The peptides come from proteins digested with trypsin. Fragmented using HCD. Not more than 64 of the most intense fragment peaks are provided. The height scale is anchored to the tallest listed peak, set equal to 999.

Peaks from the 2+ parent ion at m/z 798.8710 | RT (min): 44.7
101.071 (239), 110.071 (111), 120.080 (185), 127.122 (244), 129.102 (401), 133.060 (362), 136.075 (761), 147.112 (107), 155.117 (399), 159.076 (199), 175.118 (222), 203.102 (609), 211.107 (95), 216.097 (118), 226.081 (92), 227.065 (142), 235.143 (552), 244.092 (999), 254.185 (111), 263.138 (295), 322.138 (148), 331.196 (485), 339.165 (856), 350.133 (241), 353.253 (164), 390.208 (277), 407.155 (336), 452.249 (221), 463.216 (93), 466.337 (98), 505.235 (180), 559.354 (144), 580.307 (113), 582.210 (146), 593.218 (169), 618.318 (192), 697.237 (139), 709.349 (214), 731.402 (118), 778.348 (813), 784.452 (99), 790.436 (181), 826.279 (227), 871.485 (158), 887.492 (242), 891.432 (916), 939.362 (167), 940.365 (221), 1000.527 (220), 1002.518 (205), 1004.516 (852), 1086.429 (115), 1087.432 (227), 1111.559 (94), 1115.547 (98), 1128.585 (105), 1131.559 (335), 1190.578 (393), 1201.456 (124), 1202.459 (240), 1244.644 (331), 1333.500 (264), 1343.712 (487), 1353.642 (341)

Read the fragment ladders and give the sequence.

For the precursor at m/z 798.8710 in charge state 2+, the neutral mass is 1595.727 Da.

The y-ion series, read from the C-terminus, with a start of 19.018 (water plus a proton):
y1 175.118: +156.100 = R
y3 390.208: +215.090 = a gap that fits N + T, or Q + S (order open)
y4 505.235: +115.027 = D
y5 618.318: +113.083 = L/I
y6 778.348: +160.030 = C(+57.02)
y7 891.432: +113.084 = L/I
y8 1004.516: +113.084 = L/I
y9 1190.578: +186.062 = E(+57.02)
y10 1353.642: +163.064 = Y
Gap between the last y ion and the whole peptide (MH+): 243.09 = a gap that fits D + Q, or E + N, or G + W (order open)

b series, read from the N-terminus, starting from a proton (1.007):
b2 244.092: +243.085 = a gap that fits D + Q, or E + N, or G + W (order open)
b3 407.155: +163.063 = Y
b4 593.218: +186.063 = E(+57.02)

These steps get as far as <gap 243.085>YE[Carbamidomethyl]LLC[Carbamidomethyl]LD<gap 215.090>R, leaving the gaps open. Leu and Ile weigh the same, so both are written L.

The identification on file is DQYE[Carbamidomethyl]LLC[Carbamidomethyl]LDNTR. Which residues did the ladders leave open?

243.085: DQ, 243.086 by calculation
215.090: NT, 215.091 by calculation
Its calculated mass is 1595.725 Da, and the precursor gives 1595.727.

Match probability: 90%
Fragment assignments: 101.07 Q immonium, 136.08 Y immonium, 175.12 y1, 216.10 a2, 226.08 b2-18, 227.07 b2-17, 244.09 b2, 390.21 y3, 407.16 b3, 463.22 internal YE[Carbamidomethyl]L, 505.24 y4, 593.22 b4, 618.32 y5, 778.35 y6, 891.43 y7, 1004.52 y8, 1190.58 y9, 1353.64 y10